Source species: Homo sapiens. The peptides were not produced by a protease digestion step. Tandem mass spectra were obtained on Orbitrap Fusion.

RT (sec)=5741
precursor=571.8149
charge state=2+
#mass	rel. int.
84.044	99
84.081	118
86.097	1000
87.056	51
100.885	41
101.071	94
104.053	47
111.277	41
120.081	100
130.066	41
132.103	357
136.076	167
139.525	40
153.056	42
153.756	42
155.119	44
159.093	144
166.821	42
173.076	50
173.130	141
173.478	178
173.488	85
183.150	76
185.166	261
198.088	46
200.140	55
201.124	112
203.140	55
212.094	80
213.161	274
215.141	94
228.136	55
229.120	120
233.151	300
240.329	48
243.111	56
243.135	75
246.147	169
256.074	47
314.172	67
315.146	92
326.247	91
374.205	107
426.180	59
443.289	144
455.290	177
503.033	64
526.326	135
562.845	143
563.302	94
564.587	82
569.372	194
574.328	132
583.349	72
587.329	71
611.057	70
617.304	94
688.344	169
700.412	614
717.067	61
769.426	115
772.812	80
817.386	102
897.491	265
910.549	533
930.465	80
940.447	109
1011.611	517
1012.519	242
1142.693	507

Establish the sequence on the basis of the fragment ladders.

Since the precursor at m/z 571.8149 has charge 2+, its neutral mass is 1141.615 Da.

y series read C-terminus first; origin at water plus a proton (19.018):
y1 132.103: +113.085 = L/I
y2 246.147: +114.044 = N
y3 374.205: +128.058 = Q
y5 617.304: +243.099 = a gap that fits D + Q, or E + N, or G + W (order open)
y6 688.344: +71.040 = A
y7 817.386: +129.042 = E
y8 930.465: +113.079 = L/I
Subtract the last y ion from the whole peptide (MH+): 212.16 = a gap that fits L/I + V (order open)

From the N-terminus, the b series, with one proton (1.007) as its origin:
b2 213.161: +212.154 = a gap that fits L/I + V (order open)
b3 326.247: +113.086 = L/I
b4 455.290: +129.043 = E
b5 526.326: +71.036 = A
b6 583.349: +57.023 = G
b7 769.426: +186.077 = W
b8 897.491: +128.065 = Q
(MH+ - H2O) less the final b ion: 227.12 = a gap that fits A + R, or L/I + N, or Q + V (order open)

Putting the steps together: <212.154>LEAGWQNL. This is not a full sequence. L is written for L/I.

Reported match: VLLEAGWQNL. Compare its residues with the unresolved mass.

212.154 Da is VL, whose residues add up to 212.152.
Calculated mass 1141.613 Da; observed 1141.615 Da.

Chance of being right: 99%
Fragment ions:
imm E-H2O 84.044
imm L/I 86.097
imm N 87.056
imm Q 101.071
y1 132.103
imm W 159.093
a2 185.166
b2 213.161
y2-H2O 228.136
y2-NH3 229.120
y2 246.147
internal LEA 314.172
internal AGW 315.146
b3 326.247
y3 374.205
b4 455.290
b5 526.326
precursor-NH3(2+) 563.302
b6 583.349
y5 617.304
y6 688.344
b7 769.426
y7 817.386
b8 897.491
y8 930.465
Probable second peptide in the scan: KVLDIMPLTL [z=2] - y2 233.151, y4 443.289, b5 569.372, y5 574.328, b6 700.412, b8 910.549